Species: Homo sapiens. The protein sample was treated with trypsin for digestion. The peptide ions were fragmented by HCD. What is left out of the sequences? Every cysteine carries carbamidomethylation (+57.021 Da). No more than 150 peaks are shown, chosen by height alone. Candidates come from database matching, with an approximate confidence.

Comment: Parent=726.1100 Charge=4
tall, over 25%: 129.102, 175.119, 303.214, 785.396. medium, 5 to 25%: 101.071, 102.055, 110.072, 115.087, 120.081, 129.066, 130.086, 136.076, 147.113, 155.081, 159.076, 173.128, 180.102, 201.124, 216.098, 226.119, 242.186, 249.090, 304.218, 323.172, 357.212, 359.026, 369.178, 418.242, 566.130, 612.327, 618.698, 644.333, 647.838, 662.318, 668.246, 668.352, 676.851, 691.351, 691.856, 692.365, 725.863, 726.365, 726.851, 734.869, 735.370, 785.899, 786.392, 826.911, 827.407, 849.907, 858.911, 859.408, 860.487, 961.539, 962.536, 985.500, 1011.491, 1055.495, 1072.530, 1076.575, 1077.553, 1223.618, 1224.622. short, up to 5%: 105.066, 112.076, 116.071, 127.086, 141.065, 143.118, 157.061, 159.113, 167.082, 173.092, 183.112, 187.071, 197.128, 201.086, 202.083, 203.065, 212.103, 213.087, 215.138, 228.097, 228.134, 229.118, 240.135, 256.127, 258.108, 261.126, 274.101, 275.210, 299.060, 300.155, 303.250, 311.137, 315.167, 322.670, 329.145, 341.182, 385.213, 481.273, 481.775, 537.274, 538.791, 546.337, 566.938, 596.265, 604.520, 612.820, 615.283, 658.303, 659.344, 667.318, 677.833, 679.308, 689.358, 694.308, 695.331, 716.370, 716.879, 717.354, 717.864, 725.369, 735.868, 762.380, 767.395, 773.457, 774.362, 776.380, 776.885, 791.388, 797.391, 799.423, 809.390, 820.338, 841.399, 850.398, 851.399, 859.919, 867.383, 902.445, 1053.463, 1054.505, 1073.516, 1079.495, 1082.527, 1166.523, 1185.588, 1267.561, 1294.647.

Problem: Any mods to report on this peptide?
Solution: Yes. Modification list: oxidation on M12.

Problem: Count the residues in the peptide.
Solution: 26 residues long.

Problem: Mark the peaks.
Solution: imm(Q) at 101.071; imm(F) at 120.081; int SA-H2O at 141.065; int SA at 159.076; int SL-CO at 173.128; y1 at 175.119; int SL-H2O at 183.112; int AD at 187.071; int SL at 201.124; int NS at 202.083; int DS at 203.065; int SQ at 216.098; int LN at 228.134; int DL at 229.118; b2 at 242.186; int M(+15.99)T at 249.090; int LM(+15.99) at 261.126; int ADS at 274.101; y2 at 303.214; y2 13C at 304.218; int LNS at 315.167; b3 at 357.212; y3 at 418.242; y8++ at 481.273; y8++ 13C at 481.775; y9++ at 538.791; y4 at 546.337; y10++ at 612.327; y11++ at 647.838; b12-NH3++ at 658.303; y12++ at 691.351; y12++ 13C at 691.856; b13++ at 717.354; y13++ at 734.869; y13++ 13C at 735.370; y13++ 13C2 at 735.868; y6 at 773.457; y14-H2O++ at 776.380; y14-H2O++ 13C at 776.885; y14++ at 785.396; y14++ 13C at 785.899; b7 at 799.423; y15-CH4SO++ at 826.911; y15-CH4SO++ 13C at 827.407; y15-H2O++ at 849.907; y15-NH3++ at 850.398; y15++ at 858.911; y15++ 13C at 859.408; y7 at 860.487; y8 at 961.539; y8 13C at 962.536; b9 at 985.500; b10-H2O at 1054.505; b10-NH3 at 1055.495; b10 at 1072.530; y9 at 1076.575; b11 at 1185.588; y10 at 1223.618; y10 13C at 1224.622; y11 at 1294.647

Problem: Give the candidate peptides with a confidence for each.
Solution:
1) LKDLNSQADSLM(+15.99)TSSAFDTSQVKDKR - 0.98

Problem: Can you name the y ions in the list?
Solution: y1, y2, y3, y4, y6, y7, y8, y9, y10, y11, y12, y13, y14 and y15.